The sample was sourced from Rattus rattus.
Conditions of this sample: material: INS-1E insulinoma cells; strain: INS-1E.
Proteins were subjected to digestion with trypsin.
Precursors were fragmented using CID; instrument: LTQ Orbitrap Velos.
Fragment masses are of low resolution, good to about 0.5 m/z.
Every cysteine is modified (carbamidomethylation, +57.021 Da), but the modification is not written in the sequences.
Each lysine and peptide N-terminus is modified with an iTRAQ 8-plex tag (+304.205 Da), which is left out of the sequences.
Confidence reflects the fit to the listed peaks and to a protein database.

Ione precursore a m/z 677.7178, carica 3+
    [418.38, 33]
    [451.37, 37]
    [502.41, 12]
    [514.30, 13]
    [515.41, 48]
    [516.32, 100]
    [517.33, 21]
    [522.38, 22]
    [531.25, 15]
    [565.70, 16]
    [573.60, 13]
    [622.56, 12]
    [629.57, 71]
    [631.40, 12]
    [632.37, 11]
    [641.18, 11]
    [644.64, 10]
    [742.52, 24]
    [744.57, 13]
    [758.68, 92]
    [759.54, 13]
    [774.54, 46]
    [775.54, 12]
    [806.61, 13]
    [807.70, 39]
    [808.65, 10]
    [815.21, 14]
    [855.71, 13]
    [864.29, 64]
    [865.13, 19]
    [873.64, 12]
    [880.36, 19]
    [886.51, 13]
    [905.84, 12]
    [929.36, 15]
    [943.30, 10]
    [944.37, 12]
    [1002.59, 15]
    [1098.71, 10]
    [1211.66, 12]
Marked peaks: 516.32 [y4], 631.40 [y5 +D], 744.57 [y6 +L], 873.64 [y7 +E], 515.41 [y8++ +R], 629.57 [y10++ +ID], 807.70 [y13++ +LQD], 418.38 [b1 +I], 531.25 [b2 +L], 774.54 [b4 +QD], 1002.59 [b6 +ID], 644.64 [b8++ +RE], 758.68 [b10++ +LD], 815.21 [b11++ +L], 864.29 [b12++ +V], 929.36 [b13++ +E], 855.71 [b12-H2O++], 517.33 [y4 13C], 775.54 [b4 13C]
ID: ILQDIDRELDLVER
Estimated confidence: confident, 99%
PTMs: only the fixed ones; Calculated mass: 2030.1315 Da; Mass error: +0.0 ppm; Backbone bonds with an ion: 11 of 13; Order taken from the database: Q3-D4, I5-D6